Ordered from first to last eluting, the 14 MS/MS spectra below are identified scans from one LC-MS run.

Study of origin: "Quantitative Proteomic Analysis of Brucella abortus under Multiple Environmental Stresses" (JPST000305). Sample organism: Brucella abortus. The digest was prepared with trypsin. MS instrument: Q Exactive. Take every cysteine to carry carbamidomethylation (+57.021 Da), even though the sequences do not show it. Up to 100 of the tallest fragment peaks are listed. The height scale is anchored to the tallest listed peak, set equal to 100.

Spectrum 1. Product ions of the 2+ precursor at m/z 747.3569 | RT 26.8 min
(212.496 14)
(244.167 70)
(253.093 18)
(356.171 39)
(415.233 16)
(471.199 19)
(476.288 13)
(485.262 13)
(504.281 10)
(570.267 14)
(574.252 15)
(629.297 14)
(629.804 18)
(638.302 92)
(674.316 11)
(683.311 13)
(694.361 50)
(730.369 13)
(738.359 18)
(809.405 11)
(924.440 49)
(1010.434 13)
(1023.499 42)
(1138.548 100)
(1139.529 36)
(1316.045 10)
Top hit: FAHDVDEETFRK, 0.90
Modified residues: none
Intensity explained: 42%
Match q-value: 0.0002
Protein's organism: Brucella abortus
Observed mass: 1492.699 Da
Identified fragments: internal HD at 253.09, b3 at 356.17, b4 at 471.20, b5 at 570.27, y10-H2O++ at 629.30, y10-H2O++ iso1 at 629.80, y10++ at 638.30, y7 at 924.44, y8 at 1023.50

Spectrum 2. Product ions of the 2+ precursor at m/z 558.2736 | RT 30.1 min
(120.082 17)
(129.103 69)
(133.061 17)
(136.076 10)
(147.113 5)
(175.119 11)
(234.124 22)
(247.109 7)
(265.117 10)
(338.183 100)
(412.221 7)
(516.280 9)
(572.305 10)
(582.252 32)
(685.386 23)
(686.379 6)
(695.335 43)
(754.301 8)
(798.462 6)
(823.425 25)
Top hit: EYKIEDYR, 0.99
Modified residues: none
Intensity explained: 56%
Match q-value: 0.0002
Protein's organism: Brucella abortus
Observed mass: 1114.533 Da
Identified fragments: immonium Y at 136.08, y1 at 175.12, a2 at 265.12, y2 at 338.18, y6++ at 412.22, b4-H2O at 516.28, y4 at 582.25, y5 at 695.34, y6 at 823.43

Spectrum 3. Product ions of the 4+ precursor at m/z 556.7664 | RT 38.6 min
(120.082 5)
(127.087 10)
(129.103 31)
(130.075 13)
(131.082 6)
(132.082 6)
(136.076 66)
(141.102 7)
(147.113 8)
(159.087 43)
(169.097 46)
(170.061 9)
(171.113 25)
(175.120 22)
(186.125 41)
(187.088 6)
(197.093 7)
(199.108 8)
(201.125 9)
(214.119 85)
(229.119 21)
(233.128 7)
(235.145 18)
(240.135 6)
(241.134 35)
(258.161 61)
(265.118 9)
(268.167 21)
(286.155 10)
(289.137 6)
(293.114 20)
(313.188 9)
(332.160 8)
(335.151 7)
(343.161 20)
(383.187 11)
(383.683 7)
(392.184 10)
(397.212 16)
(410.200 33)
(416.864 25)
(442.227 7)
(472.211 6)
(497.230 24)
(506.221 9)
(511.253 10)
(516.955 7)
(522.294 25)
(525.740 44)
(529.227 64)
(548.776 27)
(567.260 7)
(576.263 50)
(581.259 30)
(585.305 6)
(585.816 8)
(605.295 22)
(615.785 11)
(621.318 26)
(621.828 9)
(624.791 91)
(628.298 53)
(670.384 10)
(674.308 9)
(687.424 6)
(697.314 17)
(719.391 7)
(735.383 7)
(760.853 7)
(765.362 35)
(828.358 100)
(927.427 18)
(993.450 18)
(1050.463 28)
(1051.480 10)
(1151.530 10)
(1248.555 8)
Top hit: VNVEYVSANPTGPMHVGHCR, 0.99
Modified residues: only the fixed ones
Intensity explained: 54%
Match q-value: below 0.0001
Protein's organism: Brucella abortus
Observed mass: 2223.036 Da
Identified fragments: immonium Y at 136.08, internal PT-CO at 171.11, y1 at 175.12, a2 at 186.13, b2-NH3 at 197.09, internal PT at 199.11, internal VE-CO at 201.13, b2 at 214.12, internal VE at 229.12, y4++ at 265.12, internal EY at 293.11, b3 at 313.19, y2 at 335.15, internal NVE at 343.16, y6++ at 383.19, internal VEY at 392.18, y11+++ at 416.86, b4 at 442.23, y3 at 472.21, y8++ at 497.23, y9++ at 525.74, y4 at 529.23, y10-H2O++ at 567.26, y10++ at 576.26, b5 at 605.30, y11-H2O++ at 615.79, y11++ at 624.79, y5 at 628.30, y14++ at 760.85, y6 at 765.36, y8 at 993.45, y9 at 1050.46, y10 at 1151.53, y11 at 1248.56

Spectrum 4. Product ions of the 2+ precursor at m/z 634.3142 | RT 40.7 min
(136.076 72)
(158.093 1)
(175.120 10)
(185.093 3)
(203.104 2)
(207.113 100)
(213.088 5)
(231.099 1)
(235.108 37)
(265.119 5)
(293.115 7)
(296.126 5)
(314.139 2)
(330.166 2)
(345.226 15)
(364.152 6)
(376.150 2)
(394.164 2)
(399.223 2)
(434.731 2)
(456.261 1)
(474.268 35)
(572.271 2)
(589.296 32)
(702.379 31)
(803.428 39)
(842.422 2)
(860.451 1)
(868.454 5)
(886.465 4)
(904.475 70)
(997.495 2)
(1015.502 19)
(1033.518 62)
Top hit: AYETTLDEGLR, 0.99
Modified residues: none
Intensity explained: 97%
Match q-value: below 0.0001
Protein's organism: Brucella abortus
Observed mass: 1266.614 Da
Identified fragments: immonium Y at 136.08, y1-NH3 at 158.09, y1 at 175.12, internal TT-H2O at 185.09, internal TT at 203.10, a2 at 207.11, internal ET-H2O at 213.09, internal ET at 231.10, b2 at 235.11, internal YE-CO at 265.12, internal YE at 293.12, internal TLD at 330.17, y3 at 345.23, b3 at 364.15, internal YET-H2O at 376.15, internal YET at 394.16, y4-H2O at 456.26, y4 at 474.27, y5-NH3 at 572.27, y5 at 589.30, y6 at 702.38, y7 at 803.43, y8-H2O at 886.47, y8 at 904.48, y9-H2O at 1015.50, y9 at 1033.52

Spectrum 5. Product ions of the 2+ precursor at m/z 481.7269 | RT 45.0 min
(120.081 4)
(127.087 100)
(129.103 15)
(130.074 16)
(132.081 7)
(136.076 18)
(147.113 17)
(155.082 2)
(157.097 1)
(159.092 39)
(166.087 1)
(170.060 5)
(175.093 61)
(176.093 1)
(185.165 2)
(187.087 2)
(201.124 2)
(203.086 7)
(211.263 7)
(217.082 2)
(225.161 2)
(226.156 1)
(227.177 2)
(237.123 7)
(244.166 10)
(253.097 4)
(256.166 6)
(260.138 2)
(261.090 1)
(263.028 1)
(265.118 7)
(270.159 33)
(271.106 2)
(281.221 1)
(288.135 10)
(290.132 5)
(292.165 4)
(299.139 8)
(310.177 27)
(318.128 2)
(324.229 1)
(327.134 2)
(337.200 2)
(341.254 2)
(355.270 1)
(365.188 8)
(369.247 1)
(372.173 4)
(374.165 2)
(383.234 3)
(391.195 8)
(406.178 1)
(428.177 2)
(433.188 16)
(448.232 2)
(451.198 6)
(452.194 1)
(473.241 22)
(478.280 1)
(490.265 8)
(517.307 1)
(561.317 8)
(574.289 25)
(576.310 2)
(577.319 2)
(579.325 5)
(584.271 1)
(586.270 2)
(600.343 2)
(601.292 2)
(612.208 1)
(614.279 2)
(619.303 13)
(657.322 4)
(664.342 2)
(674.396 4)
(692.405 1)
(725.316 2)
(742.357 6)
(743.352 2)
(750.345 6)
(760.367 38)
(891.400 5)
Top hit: AMWTYYK, 0.99
Modified residues: none
Intensity explained: 36%
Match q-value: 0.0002
Protein's organism: Brucella abortus
Observed mass: 961.439 Da
Identified fragments: y1-H2O at 129.10, immonium Y at 136.08, y1 at 147.11, immonium W at 159.09, b2 at 203.09, y2-H2O at 292.17, y2 at 310.18, y5-NH3++ at 372.17, internal WTY-H2O at 433.19, internal WTY at 451.20, y3 at 473.24, y4 at 574.29, y5-H2O at 742.36, y5 at 760.37

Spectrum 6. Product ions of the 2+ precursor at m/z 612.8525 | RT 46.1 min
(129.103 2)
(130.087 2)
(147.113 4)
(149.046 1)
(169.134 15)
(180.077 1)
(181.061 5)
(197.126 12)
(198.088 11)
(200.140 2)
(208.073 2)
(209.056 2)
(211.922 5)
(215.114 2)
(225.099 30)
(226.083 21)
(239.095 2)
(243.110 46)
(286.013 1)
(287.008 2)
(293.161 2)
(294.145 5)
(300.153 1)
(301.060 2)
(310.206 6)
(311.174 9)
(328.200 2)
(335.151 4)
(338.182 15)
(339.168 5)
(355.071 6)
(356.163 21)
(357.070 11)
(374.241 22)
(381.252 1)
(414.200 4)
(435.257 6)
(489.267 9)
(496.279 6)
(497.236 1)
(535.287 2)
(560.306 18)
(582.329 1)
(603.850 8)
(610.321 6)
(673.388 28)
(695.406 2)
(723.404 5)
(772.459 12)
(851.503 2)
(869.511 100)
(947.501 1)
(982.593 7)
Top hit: QNIPVIADGGIK, 0.99
Modified residues: none
Intensity explained: 71%
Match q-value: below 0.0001
Protein's organism: Brucella abortus
Observed mass: 1223.690 Da
Identified fragments: y1-H2O at 129.10, y1-NH3 at 130.09, y1 at 147.11, a2 at 215.11, b2-H2O at 225.10, b2-NH3 at 226.08, b2 at 243.11, a3 at 328.20, b3-H2O at 338.18, b3-NH3 at 339.17, y4 at 374.24, internal PVIA at 381.25, y9++ at 435.26, y5 at 489.27, internal PVIAD at 496.28, b5-NH3 at 535.29, y6 at 560.31, parent-H2O++ at 603.85, y7 at 673.39, y8 at 772.46, y9-H2O at 851.50, y9 at 869.51, b10-H2O at 947.50, y10 at 982.59

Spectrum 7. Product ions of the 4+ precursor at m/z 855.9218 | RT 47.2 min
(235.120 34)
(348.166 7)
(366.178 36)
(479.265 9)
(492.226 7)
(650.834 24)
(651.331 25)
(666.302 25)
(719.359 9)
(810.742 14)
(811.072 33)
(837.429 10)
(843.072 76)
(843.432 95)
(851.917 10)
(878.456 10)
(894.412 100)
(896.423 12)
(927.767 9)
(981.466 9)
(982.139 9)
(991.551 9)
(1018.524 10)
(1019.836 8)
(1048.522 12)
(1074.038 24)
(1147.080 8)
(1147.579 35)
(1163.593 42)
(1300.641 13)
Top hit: IDHLYHDPHEQGVDLTLHHGDLTDTSSLVR, 0.90
Modified residues: none
Intensity explained: 57%
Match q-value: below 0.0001
Protein's organism: Brucella abortus
Observed mass: 3419.658 Da
Identified fragments: internal PH at 235.12, b3-H2O at 348.17, b3 at 366.18, b4 at 479.27, y12++ at 650.83, y12++ iso1 at 651.33, y13++ at 719.36, y22+++ at 810.74, y22+++ iso1 at 811.07, y8 at 878.46, b7 at 894.41, y26+++ at 981.47, y9 at 991.55, y19++ at 1018.52, y20-NH3++ at 1074.04, y21++ at 1147.08, y11 at 1163.59, y12 at 1300.64

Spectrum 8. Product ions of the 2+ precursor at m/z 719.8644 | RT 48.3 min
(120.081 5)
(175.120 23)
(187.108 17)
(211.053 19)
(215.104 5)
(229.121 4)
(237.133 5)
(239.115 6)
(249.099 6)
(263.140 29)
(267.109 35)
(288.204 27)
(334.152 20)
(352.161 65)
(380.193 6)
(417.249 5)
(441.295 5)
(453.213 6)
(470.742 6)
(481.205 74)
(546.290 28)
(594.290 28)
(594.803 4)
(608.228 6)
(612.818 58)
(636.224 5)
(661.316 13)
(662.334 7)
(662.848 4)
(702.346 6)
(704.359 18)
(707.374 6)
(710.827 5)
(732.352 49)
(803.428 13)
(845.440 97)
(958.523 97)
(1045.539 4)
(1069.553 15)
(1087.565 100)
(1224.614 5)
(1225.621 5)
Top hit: DVHEILADEELR, 0.99
Modified residues: none
Intensity explained: 84%
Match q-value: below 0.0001
Protein's organism: Brucella abortus
Observed mass: 1437.714 Da
Identified fragments: y1 at 175.12, a2 at 187.11, b2 at 215.10, internal VH at 237.13, internal HE-CO at 239.12, internal HE-H2O at 249.10, internal HE at 267.11, y2 at 288.20, b3-H2O at 334.15, b3 at 352.16, internal HEI at 380.19, y3 at 417.25, a4 at 453.21, b4 at 481.21, y4 at 546.29, b5 at 594.29, y10++ at 612.82, y5 at 661.32, b6 at 707.37, y6 at 732.35, y7 at 845.44, y8 at 958.52, y9-H2O at 1069.55, y9 at 1087.57

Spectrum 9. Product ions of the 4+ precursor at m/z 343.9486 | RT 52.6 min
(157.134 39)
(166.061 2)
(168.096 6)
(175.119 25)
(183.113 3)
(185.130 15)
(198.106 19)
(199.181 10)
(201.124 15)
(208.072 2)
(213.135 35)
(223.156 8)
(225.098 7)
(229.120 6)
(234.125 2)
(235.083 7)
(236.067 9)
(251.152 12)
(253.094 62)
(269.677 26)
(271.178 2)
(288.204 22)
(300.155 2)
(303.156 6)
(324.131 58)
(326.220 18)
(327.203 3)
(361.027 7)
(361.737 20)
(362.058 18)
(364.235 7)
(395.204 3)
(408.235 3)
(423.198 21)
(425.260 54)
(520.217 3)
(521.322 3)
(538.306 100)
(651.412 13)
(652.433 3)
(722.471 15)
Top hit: DHAVDIALLHLR, 0.99
Modified residues: none
Intensity explained: 71%
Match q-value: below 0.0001
Protein's organism: Brucella abortus
Observed mass: 1371.765 Da
Identified fragments: internal IA-CO at 157.13, y1 at 175.12, internal IA at 185.13, internal DI-CO at 201.12, y3++ at 213.14, internal LH-CO at 223.16, a2 at 225.10, internal DI at 229.12, b2-H2O at 235.08, internal LH at 251.15, b2 at 253.09, y4++ at 269.68, y2-NH3 at 271.18, y2 at 288.20, internal DIA at 300.16, b3 at 324.13, y5++ at 326.22, y6++ at 361.74, internal LLH at 364.24, a4 at 395.20, y3-NH3 at 408.24, b4 at 423.20, y3 at 425.26, b5-H2O at 520.22, y4-NH3 at 521.32, y6 at 722.47

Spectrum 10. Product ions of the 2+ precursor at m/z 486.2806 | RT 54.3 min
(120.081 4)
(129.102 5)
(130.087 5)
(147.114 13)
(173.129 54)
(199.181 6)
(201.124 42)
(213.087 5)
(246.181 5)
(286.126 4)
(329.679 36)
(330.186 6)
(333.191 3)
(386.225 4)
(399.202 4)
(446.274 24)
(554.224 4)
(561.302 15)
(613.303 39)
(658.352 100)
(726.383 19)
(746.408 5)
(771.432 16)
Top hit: SLLPDLTGR, 0.99
Modified residues: none
Intensity explained: 72%
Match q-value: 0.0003
Protein's organism: Brucella abortus
Observed mass: 970.547 Da
Identified fragments: a2 at 173.13, b2 at 201.12, internal PD at 213.09, y6++ at 329.68, y3 at 333.19, y7++ at 386.23, y4 at 446.27, y5 at 561.30, y6 at 658.35, y7 at 771.43

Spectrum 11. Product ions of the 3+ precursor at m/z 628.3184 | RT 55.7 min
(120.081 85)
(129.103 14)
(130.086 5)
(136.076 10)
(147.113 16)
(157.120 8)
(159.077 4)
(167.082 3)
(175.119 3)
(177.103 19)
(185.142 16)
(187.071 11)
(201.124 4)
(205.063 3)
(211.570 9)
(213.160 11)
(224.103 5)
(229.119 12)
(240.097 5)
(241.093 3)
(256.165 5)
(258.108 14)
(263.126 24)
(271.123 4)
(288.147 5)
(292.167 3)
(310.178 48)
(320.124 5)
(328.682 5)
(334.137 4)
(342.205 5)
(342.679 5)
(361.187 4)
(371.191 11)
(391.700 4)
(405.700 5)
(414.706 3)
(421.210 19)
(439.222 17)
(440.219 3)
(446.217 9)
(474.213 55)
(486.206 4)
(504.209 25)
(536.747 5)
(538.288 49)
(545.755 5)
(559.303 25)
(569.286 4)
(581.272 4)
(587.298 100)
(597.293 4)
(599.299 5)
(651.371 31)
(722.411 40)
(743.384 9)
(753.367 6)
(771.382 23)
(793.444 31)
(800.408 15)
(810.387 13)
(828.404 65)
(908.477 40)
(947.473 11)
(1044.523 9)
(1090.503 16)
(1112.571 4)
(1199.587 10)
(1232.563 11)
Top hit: MRGELPSGFDAAIVEYK, 0.99
Modified residues: none
Intensity explained: 86%
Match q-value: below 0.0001
Protein's organism: Brucella abortus
Observed mass: 1881.933 Da
Identified fragments: immonium F at 120.08, y1-H2O at 129.10, y1-NH3 at 130.09, immonium Y at 136.08, y1 at 147.11, internal GE-CO at 159.08, internal GE at 187.07, internal VE-CO at 201.12, internal IV at 213.16, internal VE at 229.12, internal AAI at 256.17, internal DAA at 258.11, b2-NH3 at 271.12, b2 at 288.15, y2-H2O at 292.17, y2 at 310.18, internal GFD at 320.12, internal FDA at 334.14, internal IVE at 342.21, b6++ at 342.68, internal DAAI at 371.19, b8-H2O++ at 405.70, b8++ at 414.71, y3-H2O at 421.21, y3 at 439.22, a4 at 446.22, b4 at 474.21, internal PSGFD at 504.21, b10-H2O++ at 536.75, y4 at 538.29, b10++ at 545.76, a5 at 559.30, b5-H2O at 569.29, b11++ at 581.27, b5 at 587.30, y5 at 651.37, y6 at 722.41, a7 at 743.38, b7-H2O at 753.37, b7 at 771.38, y7 at 793.44, a8 at 800.41, b8-H2O at 810.39, b8 at 828.40, y8 at 908.48, b10 at 1090.50, y10 at 1112.57, y11 at 1199.59, b12 at 1232.56

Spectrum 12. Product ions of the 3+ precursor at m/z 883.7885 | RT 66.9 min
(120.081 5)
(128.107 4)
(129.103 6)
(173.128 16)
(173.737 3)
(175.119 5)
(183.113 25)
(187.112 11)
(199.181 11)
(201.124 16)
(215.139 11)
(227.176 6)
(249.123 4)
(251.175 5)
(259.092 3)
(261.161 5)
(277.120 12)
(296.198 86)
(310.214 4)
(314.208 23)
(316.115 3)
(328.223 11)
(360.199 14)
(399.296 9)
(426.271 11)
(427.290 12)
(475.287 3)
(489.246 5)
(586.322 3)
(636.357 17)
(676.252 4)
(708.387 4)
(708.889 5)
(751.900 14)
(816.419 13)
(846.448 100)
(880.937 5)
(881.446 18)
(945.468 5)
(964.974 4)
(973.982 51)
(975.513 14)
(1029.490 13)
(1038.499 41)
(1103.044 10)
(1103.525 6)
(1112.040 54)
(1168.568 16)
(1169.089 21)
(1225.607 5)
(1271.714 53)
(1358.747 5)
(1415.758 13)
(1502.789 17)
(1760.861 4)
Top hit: VTLLFEGEEESGSPSLKPFLEANR, 0.99
Modified residues: none
Intensity explained: 89%
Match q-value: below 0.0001
Protein's organism: Brucella abortus
Observed mass: 2648.344 Da
Identified fragments: immonium F at 120.08, a2 at 173.13, y1 at 175.12, b2-H2O at 183.11, internal LL-CO at 199.18, b2 at 201.12, internal TL at 215.14, internal LL at 227.18, internal FE-CO at 249.12, internal EE at 259.09, internal LF at 261.16, internal FE at 277.12, b3-H2O at 296.20, internal TLL-H2O at 310.21, b3 at 314.21, internal EGE at 316.12, internal TLL at 328.22, y3 at 360.20, a4 at 399.30, internal PSLK at 426.27, b4 at 427.29, y4 at 489.25, y11++ at 636.36, y13++ at 708.39, y13++ iso1 at 708.89, y14++ at 751.90, y15++ at 816.42, y7 at 846.45, y16++ at 880.94, y17++ at 945.47, y18-H2O++ at 964.97, y18++ at 973.98, y19-H2O++ at 1029.49, y19++ at 1038.50, y20-H2O++ at 1103.04, y20-NH3++ at 1103.53, y20++ at 1112.04, y21++ at 1168.57, y11 at 1271.71, y12 at 1358.75, y13 at 1415.76, y14 at 1502.79, y16 at 1760.86

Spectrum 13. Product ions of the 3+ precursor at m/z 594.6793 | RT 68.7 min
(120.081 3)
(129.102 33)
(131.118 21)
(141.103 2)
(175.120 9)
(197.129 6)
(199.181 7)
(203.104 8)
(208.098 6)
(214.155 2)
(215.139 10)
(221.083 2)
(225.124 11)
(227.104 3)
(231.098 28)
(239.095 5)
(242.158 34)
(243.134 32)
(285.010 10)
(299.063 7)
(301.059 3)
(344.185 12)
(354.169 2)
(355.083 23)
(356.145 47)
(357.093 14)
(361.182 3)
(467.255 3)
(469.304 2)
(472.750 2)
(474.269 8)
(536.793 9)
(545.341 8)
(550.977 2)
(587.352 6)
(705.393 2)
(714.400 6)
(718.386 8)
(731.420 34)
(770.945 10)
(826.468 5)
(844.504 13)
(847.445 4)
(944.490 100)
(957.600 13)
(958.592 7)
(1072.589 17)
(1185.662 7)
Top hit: LQLELLKPEMILADR, 0.99
Modified residues: none
Intensity explained: 36%
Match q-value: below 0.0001
Protein's organism: Brucella abortus
Observed mass: 1781.016 Da
Identified fragments: y1 at 175.12, a2 at 214.16, b2-NH3 at 225.12, y3 at 361.18, b4-NH3 at 467.26, internal LELL at 469.30, y8++ at 472.75, y4 at 474.27, y9++ at 536.79, y5 at 587.35, y12-H2O++ at 705.39, y12++ at 714.40, y6 at 718.39, y13++ at 770.95, y14-NH3++ at 826.47, y7 at 847.45, y8 at 944.49, y9 at 1072.59, y10 at 1185.66

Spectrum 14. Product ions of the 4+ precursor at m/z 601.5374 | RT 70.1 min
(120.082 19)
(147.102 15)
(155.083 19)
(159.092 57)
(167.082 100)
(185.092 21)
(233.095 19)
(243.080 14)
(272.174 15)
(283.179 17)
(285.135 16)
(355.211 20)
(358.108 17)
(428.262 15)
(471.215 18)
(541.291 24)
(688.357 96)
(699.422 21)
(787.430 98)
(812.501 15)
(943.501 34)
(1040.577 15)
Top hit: EMDLFHFQEEGPGVVFWHAK, 0.90
Modified residues: none
Intensity explained: 63%
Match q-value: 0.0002
Protein's organism: Brucella abortus
Observed mass: 2402.120 Da
Identified fragments: immonium F at 120.08, internal GP at 155.08, immonium W at 159.09, a2 at 233.10, b2-H2O at 243.08, internal FH at 285.14, y3 at 355.21, b3-H2O at 358.11, internal FWH at 471.22, y4 at 541.29, y5 at 688.36, y6 at 787.43, y9 at 1040.58